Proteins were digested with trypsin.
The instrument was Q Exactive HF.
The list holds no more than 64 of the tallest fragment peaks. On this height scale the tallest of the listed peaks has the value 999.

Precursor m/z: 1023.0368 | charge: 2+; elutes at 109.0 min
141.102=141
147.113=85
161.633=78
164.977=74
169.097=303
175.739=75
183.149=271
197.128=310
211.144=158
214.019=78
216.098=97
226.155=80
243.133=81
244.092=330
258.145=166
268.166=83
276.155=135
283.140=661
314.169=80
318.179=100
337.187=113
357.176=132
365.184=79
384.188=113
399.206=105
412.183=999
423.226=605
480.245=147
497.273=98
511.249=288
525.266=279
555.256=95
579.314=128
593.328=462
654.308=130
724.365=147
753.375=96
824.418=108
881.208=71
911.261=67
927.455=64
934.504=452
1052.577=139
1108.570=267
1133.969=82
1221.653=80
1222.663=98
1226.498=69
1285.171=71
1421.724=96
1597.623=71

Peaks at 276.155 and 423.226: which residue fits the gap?
Measured gap 147.071 versus residue mass 147.068: a match to phenylalanine (F).

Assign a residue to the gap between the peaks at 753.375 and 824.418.
The separation is 71.043, consistent with alanine (A) at residue mass 71.037.

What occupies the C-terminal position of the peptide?
Lysine [K].

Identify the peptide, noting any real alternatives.
1) VPANEIEAISSPLMGIFEK (99%)

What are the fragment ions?
147.113: y1, 276.155: y2, 423.226: y3, 593.328: y5, 724.365: y6, 934.504: y8, 1108.570: y10, 1221.653: y11, 1421.724: y13, 197.128: b2, 268.166: b3, 511.249: b5, 753.375: b7, 824.418: b8, 258.145: y2-H2O, 365.184: b4-NH3, 283.140: int. PAN, 314.169: int. IEA, 318.179: int. GIF, 357.176: int. NEI, 399.206: int. PLMG, 412.183: int. PANE, 525.266: int. PANEI, 654.308: int. PANEIE, 1222.663: y11 iso1